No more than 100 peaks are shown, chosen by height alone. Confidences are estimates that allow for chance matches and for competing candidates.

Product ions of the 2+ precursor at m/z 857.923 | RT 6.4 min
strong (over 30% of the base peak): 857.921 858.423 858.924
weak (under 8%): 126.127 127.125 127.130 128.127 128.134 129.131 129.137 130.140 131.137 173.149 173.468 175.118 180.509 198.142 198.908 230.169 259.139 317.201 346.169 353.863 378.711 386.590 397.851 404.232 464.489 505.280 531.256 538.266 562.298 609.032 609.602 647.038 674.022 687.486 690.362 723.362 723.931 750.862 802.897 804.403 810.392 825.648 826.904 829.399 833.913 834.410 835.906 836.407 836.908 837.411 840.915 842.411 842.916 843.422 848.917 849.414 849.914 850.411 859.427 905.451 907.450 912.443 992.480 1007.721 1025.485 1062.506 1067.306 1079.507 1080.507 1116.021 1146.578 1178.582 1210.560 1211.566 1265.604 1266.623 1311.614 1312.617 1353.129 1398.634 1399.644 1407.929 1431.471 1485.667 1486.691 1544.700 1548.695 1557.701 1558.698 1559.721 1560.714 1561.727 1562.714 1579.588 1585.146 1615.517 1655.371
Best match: (+229.16)-SSTGQNTSSVSSSTR
Reliability: 0.99
Also possible: -
Modified residues: a TMT 6/10/11-plex tag on the N-terminus
Elemental formula: C63[13C]4H116N21[15N]O30
Monoisotopic mass: 1713.8332 Da
Bonds covered: 12 of 14
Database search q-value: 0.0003
From protein: Uncharacterized protein (CTHT_0064360, G0SEN3)
Position in protein: 136-150
Protein's organism: Chaetomium thermophilum
Neutral mass: 1713.831 Da
Order taken from the database: S12-T14
Fragment ions: 175.118: y1 +R | 723.362: y7 | 810.392: y8 +S | 1025.485: y10 +NT | 1210.560: y12 +GQ | 1311.614: y13 +T | 1398.634: y14 +S | 317.201: b1 +(+229.16)-S | 404.232: b2 +S | 505.280: b3 +T | 562.298: b4 +G | 690.362: b5 +Q | 804.403: b6 +N | 905.451: b7 +T | 992.480: b8 +S | 1079.507: b9 +S | 1178.582: b10 +V | 1265.604: b11 +S | 259.139: y2-NH3 | 346.169: y3-NH3 | 848.917: precursor-H2O++ | 849.414: precursor-NH3++ | 857.921: precursor++ | 230.169: cleaved tag | 126.127: tag reporter | 127.125: tag reporter | 127.130: tag reporter | 128.127: tag reporter | 128.134: tag reporter | 129.131: tag reporter | 129.137: tag reporter | 130.140: tag reporter | 131.137: tag reporter | 849.914: precursor-NH3++ isotope | 850.411: precursor-NH3++ 2nd isotope | 858.423: precursor++ isotope | 858.924: precursor++ 2nd isotope | 859.427: precursor++ 3rd isotope | 1080.507: b9 isotope | 1211.566: y12 isotope | 1312.617: y13 isotope | 1399.644: y14 isotope

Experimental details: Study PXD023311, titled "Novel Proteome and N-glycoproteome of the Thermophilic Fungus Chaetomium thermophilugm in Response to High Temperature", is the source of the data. Source species: Thermochaetoides thermophila. Sample details: strain: CGMCC 3.17990; material: mycelium; medium: CCM medium; time: 3 days growth; temperature: 30, 50 and 55 °C mixed in one TMT set; fraction: 17. Digested with trypsin. The measurements used Q Exactive Plus as the mass spectrometer and HCD for fragmentation.